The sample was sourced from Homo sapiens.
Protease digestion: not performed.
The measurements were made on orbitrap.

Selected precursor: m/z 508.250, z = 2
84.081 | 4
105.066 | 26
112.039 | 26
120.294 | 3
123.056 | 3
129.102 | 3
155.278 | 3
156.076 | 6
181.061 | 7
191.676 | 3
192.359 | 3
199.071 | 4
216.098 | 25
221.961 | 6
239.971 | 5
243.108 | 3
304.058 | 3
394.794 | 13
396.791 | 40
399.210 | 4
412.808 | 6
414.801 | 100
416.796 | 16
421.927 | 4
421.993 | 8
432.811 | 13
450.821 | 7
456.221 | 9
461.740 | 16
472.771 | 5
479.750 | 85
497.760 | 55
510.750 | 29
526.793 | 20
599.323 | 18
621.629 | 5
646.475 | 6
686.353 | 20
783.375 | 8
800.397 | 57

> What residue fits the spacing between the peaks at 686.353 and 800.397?
For a gap of 114.044, the match is asparagine (N), with residue mass 114.043.

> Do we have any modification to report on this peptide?
No, nothing to report.

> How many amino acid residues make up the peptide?
Length: 9 residues.

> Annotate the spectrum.
156.08 (y(1)), 243.11 (y(2)), 399.21 (y(3)), 599.32 (y(5)), 686.35 (y(6)), 800.40 (y(7)), 216.10 (b(2)), 783.38 (y(7)-NH3), 456.22 (y(8)-NH3 2+), 199.07 (b(2)-NH3)

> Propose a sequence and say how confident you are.
SQNSSLRSH (99%)

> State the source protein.
Zinc finger protein 768 (ZNF768, Q9H5H4), residues 383 to 391.